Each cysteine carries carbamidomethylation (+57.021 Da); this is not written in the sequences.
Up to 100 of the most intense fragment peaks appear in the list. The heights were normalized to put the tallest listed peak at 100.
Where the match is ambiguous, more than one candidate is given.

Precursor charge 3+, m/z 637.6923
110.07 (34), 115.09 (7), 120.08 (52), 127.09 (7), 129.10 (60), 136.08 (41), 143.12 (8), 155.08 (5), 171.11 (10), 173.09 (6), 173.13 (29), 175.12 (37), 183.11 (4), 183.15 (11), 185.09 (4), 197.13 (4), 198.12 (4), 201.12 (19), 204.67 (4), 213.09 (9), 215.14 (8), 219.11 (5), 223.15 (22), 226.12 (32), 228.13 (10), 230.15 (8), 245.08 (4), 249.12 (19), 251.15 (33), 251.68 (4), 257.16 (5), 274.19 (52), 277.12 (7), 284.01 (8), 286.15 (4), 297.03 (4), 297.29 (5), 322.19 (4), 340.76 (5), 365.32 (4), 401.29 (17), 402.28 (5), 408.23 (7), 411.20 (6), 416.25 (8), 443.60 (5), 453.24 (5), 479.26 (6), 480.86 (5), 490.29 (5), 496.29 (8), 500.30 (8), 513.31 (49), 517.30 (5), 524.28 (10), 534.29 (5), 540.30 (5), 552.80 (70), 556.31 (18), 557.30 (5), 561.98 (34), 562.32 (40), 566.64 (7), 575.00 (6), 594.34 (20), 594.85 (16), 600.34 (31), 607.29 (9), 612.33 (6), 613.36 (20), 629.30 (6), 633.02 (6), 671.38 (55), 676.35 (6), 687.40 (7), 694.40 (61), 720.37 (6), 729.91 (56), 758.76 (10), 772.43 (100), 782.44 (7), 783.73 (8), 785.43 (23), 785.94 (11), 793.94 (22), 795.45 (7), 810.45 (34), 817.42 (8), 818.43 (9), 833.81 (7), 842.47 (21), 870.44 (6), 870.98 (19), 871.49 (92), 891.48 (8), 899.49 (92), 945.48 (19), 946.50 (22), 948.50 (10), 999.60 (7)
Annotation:
| m/z | ion |
|---|---|
| 175.12 | y1+ |
| 513.31 | y4+ |
| 257.16 | y4++ |
| 600.34 | y5+ |
| 671.38 | y6+ |
| 772.43 | y7+ |
| 871.49 | y8+ |
| 999.60 | y9+ |
| 500.30 | y9++ |
| 594.34 | y11++ |
| 694.40 | y13++ |
| 729.91 | y14++ |
| 793.94 | y15++ |
| 842.47 | y16++ |
| 561.98 | y16+++ |
| 870.98 | y17++ |
| 899.49 | y18++ |
| 171.11 | b2+ |
| 228.13 | b3+ |
| 453.24 | b5+ |
| 524.28 | b6+ |
| 286.15 | y2-NH3+ |
| 496.29 | y4-NH3+ |
| 785.43 | y15-NH3++ |
| 612.33 | b13-NH3++ |
| 143.12 | a2+ |
| 127.09 | internal-GP-CO |
| 155.08 | internal-GP |
| 173.09 | internal-TA |
| 173.13 | internal-SL-CO |
| 183.11 | internal-SL-H2O |
| 185.09 | internal-SP |
| 198.12 | internal-PQ-CO |
| 201.12 | internal-SL |
| 226.12 | internal-PQ |
| 230.15 | internal-TK |
| 562.32 | y16+++ isotope |
Sequences that fit:
  LGGPQASLSTKVTASPLQR | very strong
Mods: none
Formula: C82H143N25O27
Monoisotopic mass: 1910.0585 Da
Precursor mass error: -1.8 ppm
From protein: Peroxisomal 2,4-dienoyl-CoA reductase [(3E)-enoyl-CoA-producing] (DECR2, Q9NUI1)
Precursor neutral mass: 1910.055 Da

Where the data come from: organism=Homo sapiens. Digestion: trypsin. MS/MS fragmentation: HCD.